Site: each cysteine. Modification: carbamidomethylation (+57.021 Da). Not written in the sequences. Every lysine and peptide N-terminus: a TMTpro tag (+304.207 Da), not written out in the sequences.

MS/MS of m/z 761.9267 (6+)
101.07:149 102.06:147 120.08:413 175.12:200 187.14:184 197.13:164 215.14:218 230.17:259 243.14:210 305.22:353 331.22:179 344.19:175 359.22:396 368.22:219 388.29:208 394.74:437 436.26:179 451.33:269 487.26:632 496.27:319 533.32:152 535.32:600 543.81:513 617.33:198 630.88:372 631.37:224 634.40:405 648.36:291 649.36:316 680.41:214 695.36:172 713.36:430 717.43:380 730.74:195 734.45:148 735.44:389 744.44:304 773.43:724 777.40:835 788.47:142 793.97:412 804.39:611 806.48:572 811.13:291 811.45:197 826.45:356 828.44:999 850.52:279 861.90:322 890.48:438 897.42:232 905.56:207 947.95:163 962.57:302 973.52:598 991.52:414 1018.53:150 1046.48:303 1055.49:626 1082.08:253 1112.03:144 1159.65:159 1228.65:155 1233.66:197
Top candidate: MVVTAVGVNSQTGIIFTLLGAGGEEEEKKDEK (high, 90%)
Molecular formula: C177[13C]28H341N41[15N]8O63S | Calculated monoisotopic mass: 4565.5409 Da | Precursor error: -5.3 ppm | Intensity explained: 28% | Bond coverage: 11 of 31 | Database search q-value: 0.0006 | Organism: Mus musculus | Measured neutral mass: 4565.517 Da | Order taken from the database: V8-L18, G20-A21, G22-E31
Ions assigned:
101.07 149 Imm-Q
102.06 147 Imm-E
120.08 413 Imm-F
175.12 200 ?
187.14 184 ?
197.13 164 ?
215.14 218 ?
230.17 259 ?
243.14 210 ?
305.22 353 cleaved tag
331.22 179 ?
344.19 175 ?
359.22 396 ?
368.22 219 ?
388.29 208 ?
394.74 437 ?
436.26 179 b1
451.33 269 y1
487.26 632 ?
496.27 319 ?
533.32 152 ?
535.32 600 b2
543.81 513 ?
617.33 198 ?
630.88 372 ?
631.37 224 ?
634.40 405 b3
648.36 291 ?
649.36 316 ?
680.41 214 ?
695.36 172 ?
713.36 430 ?
717.43 380 b4-H2O
730.74 195 y11+++
734.45 148 ?
735.44 389 b4
744.44 304 ?
773.43 724 y13+++
777.40 835 ?
788.47 142 b5-H2O
793.97 412 ?
804.39 611 ?
806.48 572 b5
811.13 291 y14+++
811.45 197 ?
826.45 356 ?
828.44 999 ?
850.52 279 ?
861.90 322 ?
890.48 438 ?
897.42 232 ?
905.56 207 b6
947.95 163 ?
962.57 302 b7
973.52 598 ?
991.52 414 ?
1018.53 150 ?
1046.48 303 ?
1055.49 626 ?
1082.08 253 ?
1112.03 144 ?
1159.65 159 y13++
1228.65 155 ?
1233.66 197 ?

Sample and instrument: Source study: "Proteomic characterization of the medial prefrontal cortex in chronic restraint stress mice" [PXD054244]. The sample analysed here came from Mus musculus. The sample: material: medial prefrontal cortex. Protease used: trypsin. The instrument used was Orbitrap Fusion Lumos.